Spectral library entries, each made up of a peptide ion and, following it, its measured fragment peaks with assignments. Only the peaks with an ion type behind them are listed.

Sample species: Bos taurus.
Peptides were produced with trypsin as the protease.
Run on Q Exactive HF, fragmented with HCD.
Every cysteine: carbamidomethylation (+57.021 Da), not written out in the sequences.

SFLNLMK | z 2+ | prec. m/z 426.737
120.081 24 Imm-F
129.102 11 y_1-H2O
130.085 6 y_1-NH3
147.113 15 y_1
200.140 4 internal LN-CO
207.113 100 a_2
228.134 30 internal LN
233.167 4 internal FL-CO
235.107 10 b_2
260.144 3 y_2-H2O
261.158 3 internal FL
278.153 19 y_2
341.218 18 internal LNL
359.174 2 internal NLM
375.201 3 internal FLN
391.238 8 y_3
472.261 2 internal LNLM
488.257 3 y_4-NH3
505.280 13 y_4
618.361 36 y_5
765.431 3 y_6
How sure: 0.99

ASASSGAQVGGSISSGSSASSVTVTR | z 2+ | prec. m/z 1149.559
158.092 5 y_1-NH3
175.118 19 y_1
276.165 11 y_2
375.233 5 y_3
461.195 7 b_6
476.279 13 y_4
642.278 9 b_8-H2O
660.291 13 b_8
741.344 6 b_9-H2O
749.414 11 y_7
759.364 15 b_9
994.502 6 y_10
1051.524 16 y_11
1138.561 17 y_12
1225.602 52 y_13
1338.680 13 y_14
1425.705 12 y_15
1482.744 22 y_16
1522.703 5 y_17-NH3
1539.761 100 y_17
1638.847 29 y_18
How sure: 0.99

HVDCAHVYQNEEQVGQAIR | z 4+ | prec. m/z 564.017
110.071 20 Imm-H
129.102 16 internal VG-CO
136.076 50 Imm-Y
157.097 8 internal VG
175.119 22 y_1
185.129 6 internal AI
209.140 15 a_2
237.135 16 b_2
359.240 14 y_3
360.648 18 b_6²⁺
391.196 10 internal VYQ
410.180 19 b_7²⁺
487.305 11 y_4
491.712 18 b_8²⁺
527.295 6 y_5-NH3
544.319 100 y_5
583.225 11 b_5
604.251 7 b_10-NH3²⁺
612.762 29 b_10²⁺
643.385 44 y_6
668.765 6 b_11-NH3²⁺
677.284 26 b_11²⁺
720.286 14 b_6
741.806 13 b_12²⁺
754.425 9 y_7-NH3
771.446 24 y_7
791.358 6 a_7
819.355 14 b_7
900.489 6 y_8
982.422 8 b_8
How sure: 0.99